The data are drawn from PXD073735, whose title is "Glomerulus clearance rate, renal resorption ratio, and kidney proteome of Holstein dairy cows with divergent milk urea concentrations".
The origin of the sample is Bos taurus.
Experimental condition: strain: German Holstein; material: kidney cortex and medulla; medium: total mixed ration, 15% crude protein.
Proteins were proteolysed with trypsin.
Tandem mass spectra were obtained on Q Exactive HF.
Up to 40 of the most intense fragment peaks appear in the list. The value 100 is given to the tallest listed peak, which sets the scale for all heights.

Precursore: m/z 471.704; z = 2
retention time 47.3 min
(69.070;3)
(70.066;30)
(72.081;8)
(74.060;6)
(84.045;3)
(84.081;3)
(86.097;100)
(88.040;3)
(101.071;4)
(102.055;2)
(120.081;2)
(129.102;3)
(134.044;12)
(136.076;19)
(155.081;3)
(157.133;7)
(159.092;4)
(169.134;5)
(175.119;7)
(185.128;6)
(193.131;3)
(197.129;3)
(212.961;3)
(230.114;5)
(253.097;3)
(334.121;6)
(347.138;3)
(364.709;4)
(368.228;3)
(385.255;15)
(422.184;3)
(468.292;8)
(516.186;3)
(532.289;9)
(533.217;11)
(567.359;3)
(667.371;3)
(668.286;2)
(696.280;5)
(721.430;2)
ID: WM(ox)AQYID
Confidence in the match: 95%
Mods: oxidation on M2
Formula: C43H59N9O13S
Calculated mass: 941.3953 Da
Intensity explained: 53%
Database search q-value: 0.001
Protein: Small COPII coat GTPase SAR1B (SAR1B, Q3T0T7)
Position in protein: 192-198
Assignments: 84.045 [Q-NH3 immonium] | 86.097 [L/I immonium] | 88.040 [D immonium] | 101.071 [Q immonium] | 134.044 [y(1)] | 136.076 [Y immonium] | 159.092 [W immonium] | 334.121 [b(2)] | 347.138 [internal M(ox)AQ] | 516.186 [b(4)-NH3] | 533.217 [b(4)] | 668.286 [a(5)] | 696.280 [b(5)]